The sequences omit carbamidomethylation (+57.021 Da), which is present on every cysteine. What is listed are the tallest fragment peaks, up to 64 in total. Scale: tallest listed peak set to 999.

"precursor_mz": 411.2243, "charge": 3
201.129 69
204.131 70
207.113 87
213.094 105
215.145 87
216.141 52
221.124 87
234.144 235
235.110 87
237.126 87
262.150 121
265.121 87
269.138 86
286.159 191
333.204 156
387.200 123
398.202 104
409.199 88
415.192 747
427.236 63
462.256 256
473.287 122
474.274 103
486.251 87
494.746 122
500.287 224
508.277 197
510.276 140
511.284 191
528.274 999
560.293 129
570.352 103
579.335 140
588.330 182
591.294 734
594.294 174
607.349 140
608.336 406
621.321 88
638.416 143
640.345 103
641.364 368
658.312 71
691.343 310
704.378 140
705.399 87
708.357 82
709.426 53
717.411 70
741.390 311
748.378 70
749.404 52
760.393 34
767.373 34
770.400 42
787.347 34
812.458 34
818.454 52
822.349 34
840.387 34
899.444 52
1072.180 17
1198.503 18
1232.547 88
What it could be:
  REEILEEVSK	high
Modifications: none; Theoretical neutral mass: 1230.6456 Da; Mass error: +4.4 ppm; Intensity explained: 38%; Bonds covered: 6 of 9; Precursor neutral mass: 1230.651 Da; Residues the ladder does not order: R1-E3, S9-K10
Peak identities: 234.14 (y2+), 387.20 (a3+), 415.19 (b3+), 462.26 (y4+), 528.27 (b4+), 591.29 (y5+), 641.36 (b5+), 704.38 (y6+), 770.40 (b6+), 899.44 (b7+)

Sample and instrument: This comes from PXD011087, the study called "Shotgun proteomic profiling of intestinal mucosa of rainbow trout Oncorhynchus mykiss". Source species: Oncorhynchus mykiss. The sample: material: posterior intestinal mucosa; treatment: Yersinia ruckeri biotype 2 (A7959-11) bath exposure; time: 3 days post exposure; extract: FASP tryptic digest. Proteins were proteolysed with trypsin. The peptides were measured on TripleTOF 5600.